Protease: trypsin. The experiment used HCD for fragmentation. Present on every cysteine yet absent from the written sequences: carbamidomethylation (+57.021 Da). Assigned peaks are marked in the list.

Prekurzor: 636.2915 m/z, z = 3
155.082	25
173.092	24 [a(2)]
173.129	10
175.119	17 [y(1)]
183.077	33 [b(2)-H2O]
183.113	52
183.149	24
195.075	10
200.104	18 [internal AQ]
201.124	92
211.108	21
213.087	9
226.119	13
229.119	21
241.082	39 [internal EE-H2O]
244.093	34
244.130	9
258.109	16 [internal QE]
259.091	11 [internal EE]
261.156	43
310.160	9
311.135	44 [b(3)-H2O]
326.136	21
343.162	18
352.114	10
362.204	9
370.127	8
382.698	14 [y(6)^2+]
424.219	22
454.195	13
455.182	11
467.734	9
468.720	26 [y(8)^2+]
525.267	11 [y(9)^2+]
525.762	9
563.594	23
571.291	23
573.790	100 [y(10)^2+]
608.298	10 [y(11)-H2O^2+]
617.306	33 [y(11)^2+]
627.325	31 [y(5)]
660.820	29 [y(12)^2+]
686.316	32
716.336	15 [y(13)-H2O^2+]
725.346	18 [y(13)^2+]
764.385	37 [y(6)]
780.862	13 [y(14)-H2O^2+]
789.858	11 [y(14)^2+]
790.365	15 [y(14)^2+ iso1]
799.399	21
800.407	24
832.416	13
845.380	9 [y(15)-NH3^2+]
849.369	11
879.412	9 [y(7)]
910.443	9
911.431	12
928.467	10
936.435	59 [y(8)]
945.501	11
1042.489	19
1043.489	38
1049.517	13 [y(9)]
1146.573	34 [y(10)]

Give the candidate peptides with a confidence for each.
EAQEESSPIGDHGTFFR
Confidence: 99%
Also possible: -
Another precursor seems to contribute: EVDQLDFYNK (2+), giving 229.12 [b(2)] | 261.16 [y(2)] | 424.22 [y(3)] | 571.29 [y(4)] | 686.32 [y(5)] | 799.40 [y(6)] | 1042.49 [y(8)]